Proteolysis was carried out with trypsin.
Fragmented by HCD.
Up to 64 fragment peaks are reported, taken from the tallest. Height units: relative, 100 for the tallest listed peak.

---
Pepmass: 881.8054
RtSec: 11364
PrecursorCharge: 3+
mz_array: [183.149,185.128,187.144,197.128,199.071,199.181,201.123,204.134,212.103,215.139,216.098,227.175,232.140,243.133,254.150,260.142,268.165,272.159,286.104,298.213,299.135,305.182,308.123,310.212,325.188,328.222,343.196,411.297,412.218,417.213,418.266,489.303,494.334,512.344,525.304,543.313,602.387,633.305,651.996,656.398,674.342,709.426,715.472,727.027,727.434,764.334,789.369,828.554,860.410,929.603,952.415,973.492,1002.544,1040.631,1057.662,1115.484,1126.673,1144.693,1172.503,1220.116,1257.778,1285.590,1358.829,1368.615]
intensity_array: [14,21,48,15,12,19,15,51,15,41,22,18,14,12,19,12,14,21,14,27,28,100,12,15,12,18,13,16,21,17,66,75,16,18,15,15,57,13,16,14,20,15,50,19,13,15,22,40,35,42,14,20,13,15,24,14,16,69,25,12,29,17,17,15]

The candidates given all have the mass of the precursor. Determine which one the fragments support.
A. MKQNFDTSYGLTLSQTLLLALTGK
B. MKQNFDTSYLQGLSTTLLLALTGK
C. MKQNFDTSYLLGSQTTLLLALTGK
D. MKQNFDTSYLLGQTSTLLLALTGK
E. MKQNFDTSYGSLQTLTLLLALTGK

A
Compare the matched b and y ions: 18 for A, 12 for B, 12 for C, 12 for D and 13 for E.

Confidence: 99%
Fragment assignments: 185.128 [int(LA)], 187.144 [int(LT-CO)], 197.128 [int(LT-H2O)], 199.181 [int(LL-CO)], 201.123 [y4-NH3^2], 204.134 [y2], 215.139 [int(LT)], 216.098 [int(SQ)], 227.175 [int(LL)], 254.150 [int(GLT-H2O)], 260.142 [b2], 272.159 [int(GLT)], 298.213 [int(LLA)], 305.182 [y3], 308.123 [int(SYG)], 310.212 [int(LTL-H2O)], 325.188 [int(QTL-H2O)], 328.222 [int(LTL)], 343.196 [int(QTL)], 411.297 [int(LLLA)], 418.266 [y4], 489.303 [y5], 602.387 [y6], 715.472 [y7], 764.334 [b6], 828.554 [y8], 929.603 [y9], 952.415 [b8], 1040.631 [y10-NH3], 1057.662 [y10], 1115.484 [b9], 1126.673 [y11-H2O], 1144.693 [y11], 1172.503 [b10], 1257.778 [y12], 1285.590 [b11], 1358.829 [y13], 1368.615 [b12-H2O]